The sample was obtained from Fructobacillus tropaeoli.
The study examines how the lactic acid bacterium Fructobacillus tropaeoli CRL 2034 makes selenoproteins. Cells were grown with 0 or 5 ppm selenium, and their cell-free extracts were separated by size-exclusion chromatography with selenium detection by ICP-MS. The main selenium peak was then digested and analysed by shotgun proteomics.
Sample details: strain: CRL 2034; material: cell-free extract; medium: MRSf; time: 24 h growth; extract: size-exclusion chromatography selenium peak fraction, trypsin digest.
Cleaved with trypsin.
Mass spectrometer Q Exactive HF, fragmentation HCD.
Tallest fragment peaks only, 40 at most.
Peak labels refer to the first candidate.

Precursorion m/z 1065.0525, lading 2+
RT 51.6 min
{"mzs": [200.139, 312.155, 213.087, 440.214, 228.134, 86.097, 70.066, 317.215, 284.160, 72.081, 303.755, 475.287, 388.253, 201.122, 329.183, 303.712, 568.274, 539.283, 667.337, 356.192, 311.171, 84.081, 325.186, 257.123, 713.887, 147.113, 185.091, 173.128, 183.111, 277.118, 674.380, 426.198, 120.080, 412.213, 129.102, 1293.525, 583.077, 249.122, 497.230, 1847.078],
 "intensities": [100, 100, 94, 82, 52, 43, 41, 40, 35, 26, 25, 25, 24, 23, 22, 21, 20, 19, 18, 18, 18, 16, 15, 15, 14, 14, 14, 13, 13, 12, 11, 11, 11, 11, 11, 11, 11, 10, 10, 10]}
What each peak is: 147.11 = y1; 317.22 = y3; 388.25 = y4; 475.29 = y5; 674.38 = y7; 228.13 = b2; 325.19 = b3; 440.21 = b4; 539.28 = b5; 667.34 = b6; 129.10 = y1-H2O; 200.14 = a2; 185.09 = int. PD-CO; 213.09 = int. PD; 257.12 = int. QGA; 312.16 = int. PDV; 329.18 = int. SAGL; 356.19 = int. VQGA; 568.27 = int. PDVQGA; 70.07 = immonium P; 72.08 = immonium V; 84.08 = immonium K-NH3; 86.10 = immonium L/I
Candidate peptides:
1) NLPDVQGAVINGNYAQSAGLK [0.99]
Modified residues: none | Formula: C92H149N27O31 | Monoisotopic mass: 2128.0913 Da | Precursor error: -0.4 ppm | Explained intensity: 76% | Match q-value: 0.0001 | From protein: Lipoprotein (FTRO_0060630, A0A3F3H418) | Organism: Fructobacillus tropaeoli | Measured neutral mass: 2128.090 Da